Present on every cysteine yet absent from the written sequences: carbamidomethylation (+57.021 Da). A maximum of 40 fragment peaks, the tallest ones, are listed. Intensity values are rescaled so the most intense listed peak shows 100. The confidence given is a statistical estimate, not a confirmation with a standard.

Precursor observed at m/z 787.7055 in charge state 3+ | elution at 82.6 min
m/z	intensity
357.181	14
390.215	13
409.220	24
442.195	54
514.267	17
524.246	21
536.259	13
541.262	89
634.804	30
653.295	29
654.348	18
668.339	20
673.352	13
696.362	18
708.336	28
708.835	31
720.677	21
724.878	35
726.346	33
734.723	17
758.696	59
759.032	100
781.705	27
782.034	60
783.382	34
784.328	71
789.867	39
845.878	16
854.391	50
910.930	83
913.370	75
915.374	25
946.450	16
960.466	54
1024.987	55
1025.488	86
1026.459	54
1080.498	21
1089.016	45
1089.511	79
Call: SPQEVLEYFNKLEMEDYAR, 99%
Monoisotopic mass: 2360.0995 Da | Matched intensity: 92% | Backbone bonds with an ion: 15 of 18 | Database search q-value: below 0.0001 | Order taken from the database: N10-K11, Y17-R19
What each peak is: [(390.215, "int. FNK"), (409.220, "y3+"), (442.195, "b4+"), (524.246, "y4+"), (541.262, "b5+"), (634.804, "y10++"), (653.295, "y5+"), (654.348, "b6+"), (668.339, "b11++"), (696.362, "int. PQEVLE"), (708.336, "y11++"), (708.835, "y11++ isotope"), (724.878, "b12++"), (726.346, "y17+++"), (758.696, "y18+++"), (759.032, "y18+++ isotope"), (781.705, "prec-H2O+++"), (782.034, "prec-NH3+++"), (783.382, "b7+"), (784.328, "y6+"), (789.867, "y12++"), (845.878, "y13-NH3++"), (854.391, "y13++"), (910.930, "y14++"), (913.370, "y7+"), (946.450, "b8+"), (960.466, "y15++"), (1024.987, "y16++"), (1025.488, "y16++ isotope"), (1026.459, "y8+"), (1080.498, "y17-NH3++"), (1089.016, "y17++"), (1089.511, "y17++ isotope")]

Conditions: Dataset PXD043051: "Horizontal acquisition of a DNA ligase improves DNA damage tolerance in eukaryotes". Sample species: Adineta vaga. Recorded for this sample: material: whole animal soluble protein extract. The peptides come from proteins digested with trypsin. The measurements were made on timsTOF Pro.